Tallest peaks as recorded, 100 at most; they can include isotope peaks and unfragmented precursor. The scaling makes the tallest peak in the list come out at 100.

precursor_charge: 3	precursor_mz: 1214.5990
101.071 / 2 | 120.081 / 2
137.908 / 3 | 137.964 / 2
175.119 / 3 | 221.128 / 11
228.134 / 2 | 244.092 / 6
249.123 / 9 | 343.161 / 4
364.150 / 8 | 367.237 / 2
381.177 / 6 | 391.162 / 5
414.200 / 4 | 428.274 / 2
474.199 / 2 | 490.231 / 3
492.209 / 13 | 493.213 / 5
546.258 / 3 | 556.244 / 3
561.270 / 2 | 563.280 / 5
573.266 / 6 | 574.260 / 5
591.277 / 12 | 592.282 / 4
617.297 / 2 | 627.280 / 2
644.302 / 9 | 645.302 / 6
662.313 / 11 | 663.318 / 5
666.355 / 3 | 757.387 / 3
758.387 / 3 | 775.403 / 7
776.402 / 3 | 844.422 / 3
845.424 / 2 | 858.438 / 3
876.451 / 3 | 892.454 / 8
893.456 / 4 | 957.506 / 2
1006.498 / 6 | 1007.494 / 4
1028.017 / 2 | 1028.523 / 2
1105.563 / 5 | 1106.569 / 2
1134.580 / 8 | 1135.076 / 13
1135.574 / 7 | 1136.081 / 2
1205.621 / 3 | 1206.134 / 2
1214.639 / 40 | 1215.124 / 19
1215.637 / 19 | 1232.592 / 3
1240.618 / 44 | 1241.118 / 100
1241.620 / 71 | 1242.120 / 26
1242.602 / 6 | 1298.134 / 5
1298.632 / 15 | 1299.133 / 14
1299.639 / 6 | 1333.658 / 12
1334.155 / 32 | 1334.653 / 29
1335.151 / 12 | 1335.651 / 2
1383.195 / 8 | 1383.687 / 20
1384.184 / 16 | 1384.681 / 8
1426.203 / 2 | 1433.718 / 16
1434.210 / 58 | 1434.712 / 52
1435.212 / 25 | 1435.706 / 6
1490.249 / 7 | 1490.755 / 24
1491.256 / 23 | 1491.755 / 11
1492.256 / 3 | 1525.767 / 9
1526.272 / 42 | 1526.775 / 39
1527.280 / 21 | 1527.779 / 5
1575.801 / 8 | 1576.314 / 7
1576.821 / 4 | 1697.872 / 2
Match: unassigned
Precursor neutral mass: 3640.775 Da

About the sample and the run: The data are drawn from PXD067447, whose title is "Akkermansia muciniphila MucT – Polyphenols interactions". The biological material was derived from Akkermansia muciniphila ATCC BAA-835. Sample details: strain: MucT (ATCC BAA-835); material: cells; medium: basal medium; treatment: vehicle control; time: 12 h. Protease for the digest: trypsin. Run on Orbitrap Exploris 480, fragmented with HCD.